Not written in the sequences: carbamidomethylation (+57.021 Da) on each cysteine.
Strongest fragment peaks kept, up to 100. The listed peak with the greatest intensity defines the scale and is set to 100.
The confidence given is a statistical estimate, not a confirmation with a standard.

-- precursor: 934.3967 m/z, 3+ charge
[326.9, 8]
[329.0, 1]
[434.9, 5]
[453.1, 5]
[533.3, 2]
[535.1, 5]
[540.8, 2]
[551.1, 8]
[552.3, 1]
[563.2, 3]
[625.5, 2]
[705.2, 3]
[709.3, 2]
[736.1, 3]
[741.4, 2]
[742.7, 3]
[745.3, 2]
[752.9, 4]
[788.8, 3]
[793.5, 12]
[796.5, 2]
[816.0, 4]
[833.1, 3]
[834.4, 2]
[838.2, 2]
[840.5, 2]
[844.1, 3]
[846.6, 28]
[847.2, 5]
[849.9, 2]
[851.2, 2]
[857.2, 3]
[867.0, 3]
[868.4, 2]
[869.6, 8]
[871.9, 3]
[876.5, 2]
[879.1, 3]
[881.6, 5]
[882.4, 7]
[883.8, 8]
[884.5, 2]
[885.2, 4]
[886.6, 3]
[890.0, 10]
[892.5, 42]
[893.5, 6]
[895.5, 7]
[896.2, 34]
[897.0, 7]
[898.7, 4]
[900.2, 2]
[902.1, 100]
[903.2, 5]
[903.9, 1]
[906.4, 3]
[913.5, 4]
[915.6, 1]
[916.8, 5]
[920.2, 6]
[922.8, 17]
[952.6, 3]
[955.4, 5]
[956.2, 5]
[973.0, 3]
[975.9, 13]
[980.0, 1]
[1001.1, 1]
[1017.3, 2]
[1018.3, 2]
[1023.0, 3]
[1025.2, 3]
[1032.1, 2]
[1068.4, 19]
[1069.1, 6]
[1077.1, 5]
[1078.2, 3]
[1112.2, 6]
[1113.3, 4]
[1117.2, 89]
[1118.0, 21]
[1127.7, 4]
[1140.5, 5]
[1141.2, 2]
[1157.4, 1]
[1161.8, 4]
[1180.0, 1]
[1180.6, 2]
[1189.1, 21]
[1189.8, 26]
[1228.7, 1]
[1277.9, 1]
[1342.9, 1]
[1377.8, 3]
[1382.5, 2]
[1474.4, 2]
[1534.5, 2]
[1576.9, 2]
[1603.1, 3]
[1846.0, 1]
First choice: S(+79.97)PCGSPGQS(+79.97)PPTGYSILSPAHFSGPR
Confidence in the match: 50%
Other possibilities: SPCGS(+79.97)PGQS(+79.97)PPTGYSILSPAHFSGPR (35%)
Protein match: Hdc homolog, cell cycle regulator (Heca, Q3V1N5) | Position in protein: 265-290 | Measured neutral mass: 2800.168 Da
Explained peaks for the leading candidate:
868.4 y8
434.9 y8++
955.4 y9
844.1 y16++
892.5 y17++
975.9 y18++
1117.2 y21++
1189.1 y23++
793.5 y23+++
846.6 y24+++
1018.3 b9
551.1 b5-H2O
705.2 b7-H2O
920.2 b9-H3PO4
883.8 y17-H2O++ or y17-NH3++
902.1 p-H3PO4+++
552.3 b5-H2O isotope

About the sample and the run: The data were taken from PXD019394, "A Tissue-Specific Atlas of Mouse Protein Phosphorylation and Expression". Sample organism: Mus musculus. Sample conditions: run type: fraction series; material: testis; extract: phosphopeptides, SCX-IMAC enrichment; fraction: 4. Enzyme used for proteolysis: trypsin. Fragment spectra were generated by CID and measured on LTQ Orbitrap. MS2 resolution: low (0.5 m/z tolerance).